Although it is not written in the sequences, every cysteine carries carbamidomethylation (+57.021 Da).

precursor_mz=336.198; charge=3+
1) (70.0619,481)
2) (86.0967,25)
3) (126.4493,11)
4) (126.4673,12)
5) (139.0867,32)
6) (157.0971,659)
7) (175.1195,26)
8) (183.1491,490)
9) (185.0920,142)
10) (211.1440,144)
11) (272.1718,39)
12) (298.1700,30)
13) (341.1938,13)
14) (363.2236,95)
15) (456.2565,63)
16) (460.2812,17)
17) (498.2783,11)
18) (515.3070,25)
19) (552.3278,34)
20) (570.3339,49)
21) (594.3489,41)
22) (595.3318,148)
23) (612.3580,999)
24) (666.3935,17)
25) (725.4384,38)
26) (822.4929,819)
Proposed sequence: SPPLPSRPR
Probability correct: 0.99
Modifications: none | Molecular formula: C44H75N15O12 | Calculated mass: 1005.5720 Da | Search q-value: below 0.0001 | Neutral mass: 1005.572 Da | Stretches of unproven order: S6-R7
Fragment annotation:
  86.0967 imm(L/I)
  157.0971 a2
  175.1195 y1
  183.1491 internal-PL-CO
  185.0920 b2
  211.1440 internal-PL
  272.1718 y2
  298.1700 y5-NH3(2+)
  341.1938 internal-PSR
  363.2236 y6(2+)
  460.2812 y8(2+)
  498.2783 y4-NH3
  515.3070 y4
  594.3489 y5-H2O
  595.3318 y5-NH3
  612.3580 y5
  725.4384 y6
  822.4929 y7

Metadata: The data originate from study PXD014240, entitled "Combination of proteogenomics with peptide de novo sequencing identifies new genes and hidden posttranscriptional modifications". In terms of species, the sample is from Sordaria macrospora. Sample details: strain: R19027 (wild type); genotype: wild type; genome: PRJNA391581; material: mycelium; time: 7 days; medium: BMM liquid medium; method: trypsin digestion, pH 8. The sample was digested using trypsin.